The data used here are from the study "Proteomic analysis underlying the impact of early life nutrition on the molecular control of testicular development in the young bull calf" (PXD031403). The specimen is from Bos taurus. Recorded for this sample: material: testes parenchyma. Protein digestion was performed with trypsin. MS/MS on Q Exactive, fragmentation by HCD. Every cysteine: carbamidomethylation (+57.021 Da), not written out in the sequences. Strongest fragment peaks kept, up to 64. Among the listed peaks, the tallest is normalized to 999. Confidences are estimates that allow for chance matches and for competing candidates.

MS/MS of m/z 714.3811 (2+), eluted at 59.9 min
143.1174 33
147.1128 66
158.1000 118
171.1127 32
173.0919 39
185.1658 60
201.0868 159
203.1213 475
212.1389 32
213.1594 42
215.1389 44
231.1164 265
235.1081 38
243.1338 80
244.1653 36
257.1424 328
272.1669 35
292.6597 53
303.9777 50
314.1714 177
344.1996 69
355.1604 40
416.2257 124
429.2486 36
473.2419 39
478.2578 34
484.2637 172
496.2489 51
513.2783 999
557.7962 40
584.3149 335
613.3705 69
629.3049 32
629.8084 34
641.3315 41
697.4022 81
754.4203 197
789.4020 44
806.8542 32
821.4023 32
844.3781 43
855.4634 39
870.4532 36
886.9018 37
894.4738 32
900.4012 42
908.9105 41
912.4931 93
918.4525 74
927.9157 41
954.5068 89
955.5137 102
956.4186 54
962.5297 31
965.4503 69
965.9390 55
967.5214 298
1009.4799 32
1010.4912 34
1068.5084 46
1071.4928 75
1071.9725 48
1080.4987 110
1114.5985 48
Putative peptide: AELFPQEPQAAVK (99%)
Formula: C65H102N16O20
Monoisotopic mass: 1426.7456 Da
Precursor mass error: +1.4 ppm
Matched intensity: 17%
Cleavages seen: 5 of 12
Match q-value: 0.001
From protein: Death-inducer obliterator 1 (DIDO1, E1BCR2)
Position in protein: 1526-1538
Protein's organism: Bos taurus
Measured neutral mass: 1426.748 Da
Ion assignments: 147.1128: y1 | 613.3705: y6 | 967.5214: y9 | 484.2637: y9++ | 1114.5985: y10 | 557.7962: y10++ | 201.0868: b2 | 314.1714: b3 | 173.0919: a2